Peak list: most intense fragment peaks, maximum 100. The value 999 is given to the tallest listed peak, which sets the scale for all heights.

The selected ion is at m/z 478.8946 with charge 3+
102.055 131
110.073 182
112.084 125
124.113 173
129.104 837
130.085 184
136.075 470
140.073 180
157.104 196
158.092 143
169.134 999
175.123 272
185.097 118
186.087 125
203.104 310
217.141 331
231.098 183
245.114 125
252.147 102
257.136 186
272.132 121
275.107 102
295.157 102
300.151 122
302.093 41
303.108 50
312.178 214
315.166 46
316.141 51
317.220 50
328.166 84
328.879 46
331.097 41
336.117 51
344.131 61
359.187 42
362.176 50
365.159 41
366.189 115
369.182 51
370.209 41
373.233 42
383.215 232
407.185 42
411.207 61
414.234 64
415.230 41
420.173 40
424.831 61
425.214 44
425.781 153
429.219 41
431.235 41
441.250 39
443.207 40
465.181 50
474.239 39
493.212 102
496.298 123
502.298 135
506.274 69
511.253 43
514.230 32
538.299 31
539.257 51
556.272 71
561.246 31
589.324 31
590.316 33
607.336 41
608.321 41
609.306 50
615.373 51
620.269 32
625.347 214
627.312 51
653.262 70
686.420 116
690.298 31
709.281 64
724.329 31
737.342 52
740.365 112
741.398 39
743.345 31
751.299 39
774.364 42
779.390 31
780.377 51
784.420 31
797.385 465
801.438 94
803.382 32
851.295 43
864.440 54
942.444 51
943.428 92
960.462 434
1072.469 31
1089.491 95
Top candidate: LMTEYGDELAHR [0.99]
Precursor error: +0.7 ppm; Bonds covered: 8 of 11; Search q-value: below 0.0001; Organism: Corynebacterium glutamicum; Neutral mass: 1433.662 Da
Assignments: 312.178 (y2) | 383.215 (y3) | 496.298 (y4) | 625.347 (y5) | 740.365 (y6) | 797.385 (y7) | 960.462 (y8) | 1089.491 (y9) | 158.092 (y1-NH3) | 295.157 (y2-NH3) | 366.189 (y3-NH3) | 607.336 (y5-H2O) | 608.321 (y5-NH3) | 362.176 (y6-NH3 2+) | 779.390 (y7-H2O) | 780.377 (y7-NH3) | 942.444 (y8-H2O) | 943.428 (y8-NH3) | 1072.469 (y9-NH3) | 328.166 (b3-H2O) | 620.269 (b5-H2O) | 217.141 (a2) | 336.117 (int YGD) | 102.055 (Imm-E) | 110.073 (Imm-H) | 136.075 (Imm-Y)

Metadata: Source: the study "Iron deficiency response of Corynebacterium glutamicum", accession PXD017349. Material from Corynebacterium glutamicum ATCC 13032 was analysed. The sample was digested using trypsin. Data were collected on TripleTOF 6600.